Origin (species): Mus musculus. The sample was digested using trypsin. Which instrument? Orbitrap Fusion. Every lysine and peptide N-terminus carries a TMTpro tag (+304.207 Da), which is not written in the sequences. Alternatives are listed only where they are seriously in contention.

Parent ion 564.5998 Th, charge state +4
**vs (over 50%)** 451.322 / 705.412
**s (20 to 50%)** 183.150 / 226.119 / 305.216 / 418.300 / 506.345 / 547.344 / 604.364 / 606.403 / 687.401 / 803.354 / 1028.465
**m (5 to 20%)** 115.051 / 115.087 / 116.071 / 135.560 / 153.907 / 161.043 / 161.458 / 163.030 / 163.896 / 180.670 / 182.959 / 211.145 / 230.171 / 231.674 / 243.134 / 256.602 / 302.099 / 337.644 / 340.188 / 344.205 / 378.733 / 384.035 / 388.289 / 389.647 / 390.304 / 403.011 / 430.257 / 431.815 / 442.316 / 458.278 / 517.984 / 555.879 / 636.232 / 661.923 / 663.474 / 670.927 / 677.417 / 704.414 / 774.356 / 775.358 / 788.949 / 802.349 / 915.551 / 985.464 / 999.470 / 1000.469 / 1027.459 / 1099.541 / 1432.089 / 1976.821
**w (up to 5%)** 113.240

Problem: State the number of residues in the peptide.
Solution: 12 residues long.

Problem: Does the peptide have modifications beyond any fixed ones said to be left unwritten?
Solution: No, none.

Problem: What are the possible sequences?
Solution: IEGTPLETVQKK
Certainty: 99%

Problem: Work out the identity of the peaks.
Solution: 451.322 (y1); 442.316 (y2^2); 506.345 (y3^2); 555.879 (y4^2); 606.403 (y5^2); 670.927 (y6^2); 418.300 (b1); 547.344 (b2); 604.364 (b3); 705.412 (b4); 915.551 (b6); 661.923 (y6-H2O^2); 687.401 (b4-H2O); 390.304 (a1); 677.417 (a4); 183.150 (int(PL-CO)); 211.145 (int(PL)); 243.134 (int(LE)); 340.188 (int(PLE)); 305.216 (whole tag)

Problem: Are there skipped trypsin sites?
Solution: 1 found, after K11.

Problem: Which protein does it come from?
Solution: NADH dehydrogenase [ubiquinone] 1 beta subcomplex subunit 3 (Ndufb3, Q9CQZ6), residues 30 to 41.

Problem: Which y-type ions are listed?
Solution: y1, y2, y3, y4, y5 and y6.

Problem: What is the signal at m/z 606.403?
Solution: Identity of m/z 606.403: y5^2 - the last 5 residues (TVQKK), charge 2+.